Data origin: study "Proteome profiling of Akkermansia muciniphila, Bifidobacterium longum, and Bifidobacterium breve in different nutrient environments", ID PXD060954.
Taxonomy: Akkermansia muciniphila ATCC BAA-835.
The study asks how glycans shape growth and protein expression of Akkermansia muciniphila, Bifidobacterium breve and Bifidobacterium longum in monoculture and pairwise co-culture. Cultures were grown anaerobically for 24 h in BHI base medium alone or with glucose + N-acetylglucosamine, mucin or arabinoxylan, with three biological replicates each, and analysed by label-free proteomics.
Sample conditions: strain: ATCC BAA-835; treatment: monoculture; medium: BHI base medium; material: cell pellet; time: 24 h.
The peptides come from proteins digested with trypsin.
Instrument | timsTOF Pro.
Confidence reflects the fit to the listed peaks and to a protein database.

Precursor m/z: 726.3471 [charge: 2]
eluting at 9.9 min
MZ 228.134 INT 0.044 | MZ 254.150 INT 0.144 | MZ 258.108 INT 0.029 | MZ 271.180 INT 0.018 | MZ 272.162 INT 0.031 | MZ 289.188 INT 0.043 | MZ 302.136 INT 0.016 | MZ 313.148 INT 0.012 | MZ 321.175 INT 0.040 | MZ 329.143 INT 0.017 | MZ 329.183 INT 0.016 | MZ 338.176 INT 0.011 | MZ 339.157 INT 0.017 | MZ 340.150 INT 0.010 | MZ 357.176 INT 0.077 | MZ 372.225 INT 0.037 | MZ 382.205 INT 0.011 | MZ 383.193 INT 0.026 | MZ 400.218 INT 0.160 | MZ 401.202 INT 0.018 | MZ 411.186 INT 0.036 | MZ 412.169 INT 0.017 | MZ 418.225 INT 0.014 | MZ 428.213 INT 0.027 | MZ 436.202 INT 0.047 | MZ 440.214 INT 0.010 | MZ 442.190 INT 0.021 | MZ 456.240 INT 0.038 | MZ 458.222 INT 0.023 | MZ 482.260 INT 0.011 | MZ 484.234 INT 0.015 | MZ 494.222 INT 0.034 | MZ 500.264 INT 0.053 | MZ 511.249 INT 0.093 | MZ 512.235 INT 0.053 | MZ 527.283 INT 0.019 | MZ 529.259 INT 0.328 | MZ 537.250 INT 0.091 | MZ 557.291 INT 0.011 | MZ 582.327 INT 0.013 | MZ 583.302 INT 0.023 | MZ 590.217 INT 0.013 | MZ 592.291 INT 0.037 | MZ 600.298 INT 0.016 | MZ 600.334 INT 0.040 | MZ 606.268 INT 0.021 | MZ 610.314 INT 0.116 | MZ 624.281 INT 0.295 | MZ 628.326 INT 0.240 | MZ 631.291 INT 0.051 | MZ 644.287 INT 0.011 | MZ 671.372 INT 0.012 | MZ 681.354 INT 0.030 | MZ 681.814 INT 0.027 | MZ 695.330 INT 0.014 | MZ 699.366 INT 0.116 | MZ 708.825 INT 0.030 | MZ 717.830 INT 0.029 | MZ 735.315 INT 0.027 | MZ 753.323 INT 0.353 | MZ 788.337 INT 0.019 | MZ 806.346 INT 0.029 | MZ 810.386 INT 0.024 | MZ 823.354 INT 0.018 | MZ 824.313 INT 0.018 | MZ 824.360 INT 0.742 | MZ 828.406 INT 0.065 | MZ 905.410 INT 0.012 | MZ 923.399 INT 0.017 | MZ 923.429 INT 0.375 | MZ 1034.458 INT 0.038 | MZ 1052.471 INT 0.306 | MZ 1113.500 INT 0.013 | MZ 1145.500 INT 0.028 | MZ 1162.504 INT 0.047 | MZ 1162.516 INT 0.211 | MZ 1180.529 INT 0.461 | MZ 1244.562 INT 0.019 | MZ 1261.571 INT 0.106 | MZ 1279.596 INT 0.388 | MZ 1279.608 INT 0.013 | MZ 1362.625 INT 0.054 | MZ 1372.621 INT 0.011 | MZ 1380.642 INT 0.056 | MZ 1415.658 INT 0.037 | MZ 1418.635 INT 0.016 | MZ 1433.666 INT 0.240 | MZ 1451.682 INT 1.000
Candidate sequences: {"ATVQEVAESTDSSK": 0.99}
PTMs: none
Molecular formula: C58H98N16O27
Monoisotopic mass: 1450.6787 Da
Precursor error: +0.6 ppm
Share of listed intensity explained: 84%
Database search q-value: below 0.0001
Protein: Multifunctional fusion protein (secD, B2UL50)
Species: Akkermansia muciniphila
Precursor neutral mass: 1450.680 Da
Assignments:
- prec, 1451.682
- y8, 824.360
- y11, 1180.529
- y12, 1279.596
- y9, 923.429
- y7, 753.323
- b5, 529.259
- y10, 1052.471
- y6, 624.281
- b6, 628.326
- y11-H2O, 1162.516
- b4, 400.218
- b3-H2O, 254.150
- b6-H2O, 610.314
- b7, 699.366
- b5-H2O, 511.249
- y5, 537.250
- internal-VQE, 357.176
- b8, 828.406
- y13, 1380.642
- y13-H2O, 1362.625
- b5-NH3, 512.235
- y12-H2O²⁺, 631.291
- y4, 436.202
- internal-VQ, 228.134
- y3, 321.175
- a6, 600.334
- y10-H2O, 1034.458
- a4, 372.225
- b3, 272.162
- b7-H2O, 681.354
- internal-QE, 258.108
- prec-NH3²⁺, 717.830
- y8-H2O, 806.346
- y7-H2O, 735.315
- internal-QEVA, 428.213
- y13-H2O²⁺, 681.814
- b4-NH3, 383.193
- internal-TVQE, 458.222
- y6-H2O, 606.268
- internal-TVQ, 329.183
- b11-H2O, 1113.500
- y9-H2O, 905.410
- a7, 671.372
- b4-H2O, 382.205